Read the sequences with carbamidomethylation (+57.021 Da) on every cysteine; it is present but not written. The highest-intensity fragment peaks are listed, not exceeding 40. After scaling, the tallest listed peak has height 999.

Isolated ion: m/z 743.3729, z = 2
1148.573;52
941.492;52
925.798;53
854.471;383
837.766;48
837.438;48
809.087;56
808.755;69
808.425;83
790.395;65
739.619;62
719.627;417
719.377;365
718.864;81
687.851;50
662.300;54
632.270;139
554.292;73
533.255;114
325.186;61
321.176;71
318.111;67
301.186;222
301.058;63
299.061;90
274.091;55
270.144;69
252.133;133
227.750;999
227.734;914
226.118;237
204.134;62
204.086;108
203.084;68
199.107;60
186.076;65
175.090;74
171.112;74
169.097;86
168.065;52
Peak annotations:
* 175.090 = a2
* 203.084 = b2
* 204.134 = y2
* 301.186 = y3
* 318.111 = b3
* 632.270 = b7
* 837.438 = y8-17
* 854.471 = y8
Sequence: MADSGGLPQVTQPGK
Probability correct: 0.90
Bonds covered: 5 of 14
Measured neutral mass: 1484.731 Da
Residues whose order the peaks leave open: M1-A2, S4-L7, P8-Q12, G14-K15

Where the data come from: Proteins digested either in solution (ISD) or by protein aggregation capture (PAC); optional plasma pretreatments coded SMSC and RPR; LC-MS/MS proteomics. Proteins were digested with trypsin. Fragmentation by HCD.